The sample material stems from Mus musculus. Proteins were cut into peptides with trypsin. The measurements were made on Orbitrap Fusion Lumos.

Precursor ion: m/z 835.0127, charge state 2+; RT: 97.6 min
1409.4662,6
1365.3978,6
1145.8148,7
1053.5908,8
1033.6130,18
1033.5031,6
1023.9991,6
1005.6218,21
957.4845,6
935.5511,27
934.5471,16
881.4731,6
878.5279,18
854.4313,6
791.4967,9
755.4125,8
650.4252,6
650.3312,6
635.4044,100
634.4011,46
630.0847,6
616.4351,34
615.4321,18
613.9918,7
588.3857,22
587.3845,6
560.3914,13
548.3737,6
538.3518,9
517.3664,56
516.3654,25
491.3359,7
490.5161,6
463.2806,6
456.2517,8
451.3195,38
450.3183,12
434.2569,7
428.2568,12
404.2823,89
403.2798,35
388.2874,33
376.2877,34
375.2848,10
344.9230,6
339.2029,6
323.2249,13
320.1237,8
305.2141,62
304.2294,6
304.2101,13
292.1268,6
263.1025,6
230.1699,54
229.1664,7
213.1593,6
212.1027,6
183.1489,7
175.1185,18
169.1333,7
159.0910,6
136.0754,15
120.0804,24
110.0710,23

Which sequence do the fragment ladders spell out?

The neutral mass calculated from the precursor m/z 835.0127 and charge 2+ is 1668.011 Da.

From the C-terminus, the y series, with water plus one proton (19.018) as its origin:
y1 451.3195: +432.3017 = K(+304.21)
y2 538.3518: +87.0323 = S
y3 635.4044: +97.0526 = P
y(n) 791.4967: +156.0923 = a gap that fits R, or G + V (order open)
y(n) 1053.5908: +262.0941 = a gap that fits D + F, or M + M (order open)
MH+ - last y ion: 615.43 = an unresolved gap

Starting from a proton (1.007), the b series reads from the N-terminus:
b1 404.2823: +403.2750 = V with the terminal +304.21
b2 517.3664: +113.0841 = L/I
b3 616.4351: +99.0687 = V
b5 878.5279: +262.0928 = a gap that fits D + F, or M + M (order open)
b6 935.5511: +57.0232 = G

From b 935.5511, y 635.4044 and the neutral mass: 99.07 = V

Putting the steps together: [TMTpro]-VLV{262.0928}GVPSK[TMTpro]. This is not a full sequence. Each L may be isoleucine.

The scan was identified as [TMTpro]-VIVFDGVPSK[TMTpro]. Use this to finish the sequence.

FD weighs 262.095, for the gap of 262.0928.
Whole peptide: calculated 1668.011 Da, measured 1668.011.

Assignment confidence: firm
Fragment annotation: Imm-F (120.0804) | intact tag (305.2141) | int(FDG) (320.1237) | a1 (376.2877) | b1 (404.2823) | y1 (451.3195) | b2 (517.3664) | y2 (538.3518) | b3 (616.4351) | y3 (635.4044) | y5 (791.4967) | b5 (878.5279) | b6 (935.5511) | y7 (1053.5908)